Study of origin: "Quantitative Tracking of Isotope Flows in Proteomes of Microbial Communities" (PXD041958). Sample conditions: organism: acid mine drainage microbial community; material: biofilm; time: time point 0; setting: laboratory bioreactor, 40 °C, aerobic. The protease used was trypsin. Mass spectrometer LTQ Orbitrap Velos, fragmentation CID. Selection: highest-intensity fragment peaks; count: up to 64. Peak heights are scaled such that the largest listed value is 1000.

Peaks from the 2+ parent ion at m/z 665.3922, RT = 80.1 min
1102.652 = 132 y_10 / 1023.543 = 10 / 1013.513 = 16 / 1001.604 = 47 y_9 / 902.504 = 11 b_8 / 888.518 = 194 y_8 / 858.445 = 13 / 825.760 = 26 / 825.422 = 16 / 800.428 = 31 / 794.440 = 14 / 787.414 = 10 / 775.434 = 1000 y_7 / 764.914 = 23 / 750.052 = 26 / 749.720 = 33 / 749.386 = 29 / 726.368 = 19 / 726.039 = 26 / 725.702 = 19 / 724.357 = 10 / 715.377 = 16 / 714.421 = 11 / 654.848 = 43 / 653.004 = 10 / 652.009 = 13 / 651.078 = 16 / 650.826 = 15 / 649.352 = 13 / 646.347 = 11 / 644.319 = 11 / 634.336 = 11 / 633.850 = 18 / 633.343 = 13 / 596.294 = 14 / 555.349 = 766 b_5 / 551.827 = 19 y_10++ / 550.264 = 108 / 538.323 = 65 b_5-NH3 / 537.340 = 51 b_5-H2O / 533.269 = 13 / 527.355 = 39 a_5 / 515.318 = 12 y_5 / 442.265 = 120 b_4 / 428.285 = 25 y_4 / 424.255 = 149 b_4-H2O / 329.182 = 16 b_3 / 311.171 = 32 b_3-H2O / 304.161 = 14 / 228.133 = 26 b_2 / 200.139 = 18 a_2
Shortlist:
#1 NITLIPYSPLAK: 0.99
Elemental formula: C63H104N14O17 | Theoretical neutral mass: 1328.7704 Da | Error: -0.4 ppm | Bond coverage: 6 of 11 | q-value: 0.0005 | Observed mass: 1328.770 Da